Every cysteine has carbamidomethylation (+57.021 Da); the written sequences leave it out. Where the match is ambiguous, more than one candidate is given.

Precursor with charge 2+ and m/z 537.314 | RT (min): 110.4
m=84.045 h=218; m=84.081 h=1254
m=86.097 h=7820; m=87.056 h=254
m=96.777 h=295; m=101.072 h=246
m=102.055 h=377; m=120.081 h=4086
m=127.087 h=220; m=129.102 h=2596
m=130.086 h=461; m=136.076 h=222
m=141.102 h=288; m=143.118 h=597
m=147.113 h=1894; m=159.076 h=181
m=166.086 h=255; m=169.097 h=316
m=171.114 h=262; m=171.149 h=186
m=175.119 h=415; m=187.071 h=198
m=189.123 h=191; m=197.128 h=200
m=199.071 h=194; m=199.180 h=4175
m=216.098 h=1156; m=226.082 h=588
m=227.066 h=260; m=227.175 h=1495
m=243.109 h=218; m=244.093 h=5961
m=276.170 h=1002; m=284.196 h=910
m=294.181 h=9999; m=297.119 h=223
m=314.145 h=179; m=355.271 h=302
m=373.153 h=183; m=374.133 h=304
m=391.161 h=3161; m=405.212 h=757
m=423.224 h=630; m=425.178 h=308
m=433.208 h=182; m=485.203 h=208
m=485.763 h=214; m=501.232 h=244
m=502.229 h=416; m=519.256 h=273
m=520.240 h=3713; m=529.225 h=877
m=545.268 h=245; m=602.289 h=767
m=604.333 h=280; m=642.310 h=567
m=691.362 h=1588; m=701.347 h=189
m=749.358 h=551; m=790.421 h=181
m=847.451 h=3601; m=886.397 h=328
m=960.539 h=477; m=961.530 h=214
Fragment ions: {"147.113": "y1", "604.333": "y5", "691.362": "y6", "847.451": "y8", "960.539": "y9", "227.175": "b2", "284.196": "b3", "129.102": "y1-18", "130.086": "y1-17", "199.180": "a2", "84.045": "imm. E-18", "84.081": "imm. K-17", "86.097": "imm. L/I", "101.072": "imm. Q", "102.055": "imm. E"}
Top candidate: LLGVSSEQLK
Posterior probability: 0.99
Other candidates: none
Modifications: none | Cleavages seen: 6 of 9

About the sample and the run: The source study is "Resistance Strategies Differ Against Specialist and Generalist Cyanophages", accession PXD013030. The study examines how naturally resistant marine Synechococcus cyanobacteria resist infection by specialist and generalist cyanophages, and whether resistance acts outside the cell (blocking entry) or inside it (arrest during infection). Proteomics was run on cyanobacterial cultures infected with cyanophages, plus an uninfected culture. Recorded for this sample: organism: Synechococcus; treatment: cyanophage infection. Proteins were subjected to digestion with trypsin. Acquisition details: instrument Q Exactive, fragmentation HCD.